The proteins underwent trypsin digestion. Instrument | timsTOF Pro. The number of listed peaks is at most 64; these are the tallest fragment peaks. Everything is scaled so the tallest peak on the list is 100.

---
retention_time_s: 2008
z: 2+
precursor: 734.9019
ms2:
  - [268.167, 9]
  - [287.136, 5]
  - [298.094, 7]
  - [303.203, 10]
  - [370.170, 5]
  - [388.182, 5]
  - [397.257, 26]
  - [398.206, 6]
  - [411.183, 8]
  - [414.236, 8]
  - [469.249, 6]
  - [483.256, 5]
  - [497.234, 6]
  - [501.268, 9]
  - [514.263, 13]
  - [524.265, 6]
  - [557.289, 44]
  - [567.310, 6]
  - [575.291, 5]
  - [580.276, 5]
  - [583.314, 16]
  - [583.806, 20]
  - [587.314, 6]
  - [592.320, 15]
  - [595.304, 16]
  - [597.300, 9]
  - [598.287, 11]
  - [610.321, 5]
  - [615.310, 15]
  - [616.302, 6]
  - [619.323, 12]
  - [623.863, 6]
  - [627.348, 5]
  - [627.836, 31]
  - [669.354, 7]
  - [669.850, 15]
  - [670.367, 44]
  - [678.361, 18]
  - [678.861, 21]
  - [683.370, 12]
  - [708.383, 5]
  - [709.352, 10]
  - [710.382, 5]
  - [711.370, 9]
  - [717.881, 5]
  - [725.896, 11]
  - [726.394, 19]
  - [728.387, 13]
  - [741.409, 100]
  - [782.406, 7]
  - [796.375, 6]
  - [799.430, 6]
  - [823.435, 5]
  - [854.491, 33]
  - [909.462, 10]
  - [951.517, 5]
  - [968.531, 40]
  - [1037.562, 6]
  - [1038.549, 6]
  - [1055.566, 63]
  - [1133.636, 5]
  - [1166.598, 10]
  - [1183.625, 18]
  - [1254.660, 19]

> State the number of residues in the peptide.
13 residues in total.

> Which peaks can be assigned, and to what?
y6 = 741.409, y9 = 1055.566, y4 = 557.289, y5 = 670.367, y8 = 968.531, y7 = 854.491, y11(2+) = 627.836, y3 = 397.257, y12(2+) isotope = 678.861, y10-NH3(2+) = 583.806, y11 = 1254.660, prec-NH3(2+) = 726.394, y10 = 1183.625, y12(2+) = 678.361, y10-H2O(2+) = 583.314, b6 = 615.310, y12-NH3(2+) = 669.850, y10(2+) = 592.320, b7 = 728.387, y11-NH3(2+) = 619.323, b6-NH3 = 598.287, prec-H2O(2+) = 725.896, y10-NH3 = 1166.598, b7-NH3 = 711.370, b6-H2O = 597.300, b3-H2O = 268.167, b5 = 501.268, b4 = 414.236, LC[Carbamidomethyl]H internal = 411.183, y12-H2O(2+) = 669.354, b8-NH3 = 782.406, a6 = 587.314, b8 = 799.430, y9-H2O = 1037.562, y9-NH3 = 1038.549, LC[Carbamidomethyl]HL internal = 524.265, AQS internal = 287.136, TAQS internal = 388.182, b7-H2O = 710.382, y8-NH3 = 951.517, b5-H2O = 483.256

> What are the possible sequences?
LTAQSNIALC[Carbamidomethyl]HLK
ID confidence: near certain, 99%

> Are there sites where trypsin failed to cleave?
None were missed.